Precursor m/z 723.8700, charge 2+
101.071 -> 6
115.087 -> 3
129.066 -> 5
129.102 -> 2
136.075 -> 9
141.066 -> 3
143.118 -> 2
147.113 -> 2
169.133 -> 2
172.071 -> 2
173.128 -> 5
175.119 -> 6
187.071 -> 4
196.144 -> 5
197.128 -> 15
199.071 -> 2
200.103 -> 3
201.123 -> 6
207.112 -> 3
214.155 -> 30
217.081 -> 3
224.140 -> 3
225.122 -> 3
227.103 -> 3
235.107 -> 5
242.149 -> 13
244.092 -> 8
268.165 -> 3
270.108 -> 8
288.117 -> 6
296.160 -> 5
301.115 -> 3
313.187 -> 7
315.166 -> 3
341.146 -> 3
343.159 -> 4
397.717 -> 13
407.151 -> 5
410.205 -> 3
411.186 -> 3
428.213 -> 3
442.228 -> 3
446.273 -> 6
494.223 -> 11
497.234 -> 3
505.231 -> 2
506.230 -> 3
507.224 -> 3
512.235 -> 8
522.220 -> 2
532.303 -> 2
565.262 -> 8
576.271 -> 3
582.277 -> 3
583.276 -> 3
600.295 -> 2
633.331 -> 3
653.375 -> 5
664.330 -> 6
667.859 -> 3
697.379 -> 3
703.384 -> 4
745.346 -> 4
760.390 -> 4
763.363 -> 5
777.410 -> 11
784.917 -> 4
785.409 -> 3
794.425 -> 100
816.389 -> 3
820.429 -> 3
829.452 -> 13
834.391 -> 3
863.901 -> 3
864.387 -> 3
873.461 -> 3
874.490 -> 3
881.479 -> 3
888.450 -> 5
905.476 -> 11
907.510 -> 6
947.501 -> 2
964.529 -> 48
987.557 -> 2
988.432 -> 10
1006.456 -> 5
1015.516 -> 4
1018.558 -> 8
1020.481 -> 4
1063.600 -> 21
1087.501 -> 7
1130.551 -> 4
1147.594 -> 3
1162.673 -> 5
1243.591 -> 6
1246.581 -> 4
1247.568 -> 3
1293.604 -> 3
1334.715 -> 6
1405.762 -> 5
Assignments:
y1 +K 147.113
y6 664.330
y7 +L 777.410
y8 +Q 905.476
y9 +I 1018.558
y10 +E 1147.594
b2 +GA 129.066
y1-H2O 129.102
y7-NH3 760.390
y8-NH3 888.450
a2 101.071
Assignment: GAGNEIQLTDGMLK (confidence 90%)
Mass error: +4.8 ppm
Matched intensity: 10%
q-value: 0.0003
Observed mass: 1445.725 Da
Order taken from the database: G1-A2, G3-N4, T9-L13

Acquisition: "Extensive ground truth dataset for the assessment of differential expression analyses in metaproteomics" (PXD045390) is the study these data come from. The protein sample was treated with trypsin for digestion. Instrument: Orbitrap Exploris 480 (fragmentation by HCD).